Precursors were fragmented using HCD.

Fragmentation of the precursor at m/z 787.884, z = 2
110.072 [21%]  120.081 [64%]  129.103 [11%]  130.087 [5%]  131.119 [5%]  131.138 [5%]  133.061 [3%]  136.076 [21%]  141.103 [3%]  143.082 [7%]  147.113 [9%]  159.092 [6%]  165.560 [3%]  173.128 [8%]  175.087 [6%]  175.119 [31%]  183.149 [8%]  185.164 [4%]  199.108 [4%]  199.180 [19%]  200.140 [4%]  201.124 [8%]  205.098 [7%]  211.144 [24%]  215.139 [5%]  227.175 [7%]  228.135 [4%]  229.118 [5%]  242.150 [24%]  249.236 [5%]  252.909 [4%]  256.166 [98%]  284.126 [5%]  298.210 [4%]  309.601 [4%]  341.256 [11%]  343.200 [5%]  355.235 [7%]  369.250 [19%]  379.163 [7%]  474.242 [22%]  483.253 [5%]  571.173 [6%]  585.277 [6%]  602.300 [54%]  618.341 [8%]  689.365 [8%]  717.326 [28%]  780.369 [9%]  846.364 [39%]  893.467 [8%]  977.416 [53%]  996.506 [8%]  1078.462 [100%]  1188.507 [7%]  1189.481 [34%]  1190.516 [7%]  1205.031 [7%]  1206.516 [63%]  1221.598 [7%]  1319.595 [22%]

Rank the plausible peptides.
AALLQTMEDQGNQR (confidence 99%)

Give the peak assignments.
143.082 -> b(2) | 175.119 -> y(1) | 199.180 -> internal LL-CO | 227.175 -> internal LL | 242.150 -> internal LQ | 256.166 -> b(3) | 298.210 -> internal ALL | 341.256 -> a(4) | 343.200 -> internal LQT | 355.235 -> internal LLQ | 369.250 -> b(4) | 474.242 -> y(4) | 585.277 -> y(5)-NH3 | 602.300 -> y(5) | 717.326 -> y(6) | 846.364 -> y(7) | 977.416 -> y(8) | 1078.462 -> y(9) | 1188.507 -> y(10)-H2O | 1189.481 -> y(10)-NH3 | 1206.516 -> y(10) | 1319.595 -> y(11)